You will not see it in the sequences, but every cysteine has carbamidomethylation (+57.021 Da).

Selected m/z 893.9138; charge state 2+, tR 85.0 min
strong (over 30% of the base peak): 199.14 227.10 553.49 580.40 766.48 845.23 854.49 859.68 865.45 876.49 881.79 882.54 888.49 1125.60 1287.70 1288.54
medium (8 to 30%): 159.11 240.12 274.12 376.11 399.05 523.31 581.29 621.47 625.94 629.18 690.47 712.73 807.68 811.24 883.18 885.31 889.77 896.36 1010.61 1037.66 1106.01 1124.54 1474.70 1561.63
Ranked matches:
- ILSWYDNEWGFSNR (0.99)
Chemical formula: C83H111N21O24; Calculated monoisotopic mass: 1785.8111 Da; Precursor mass error: +1.1 ppm; Observed mass: 1785.813 Da; Order not fixed by the main ion series: S3-W4, D6-E8, S12-R14
Peak annotations: 376.11 is y3, 523.31 is y4, 580.40 is y5, 766.48 is y6, 1124.54 is y9, 1287.70 is y10, 227.10 is b2, 199.14 is a2, 885.31 is precursor-H2O++, 159.11 is imm(W), 581.29 is y5 13C

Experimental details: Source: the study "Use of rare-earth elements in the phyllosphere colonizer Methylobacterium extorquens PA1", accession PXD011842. This one is from Methylorubrum extorquens PA1. Conditions of this sample: strain: PA1; material: bacterial cells; setting: in planta (Arabidopsis thaliana phyllosphere). The digest was prepared with trypsin. Instrument and fragmentation method: Orbitrap Fusion, HCD. Fragment masses are of low resolution, good to about 0.5 m/z.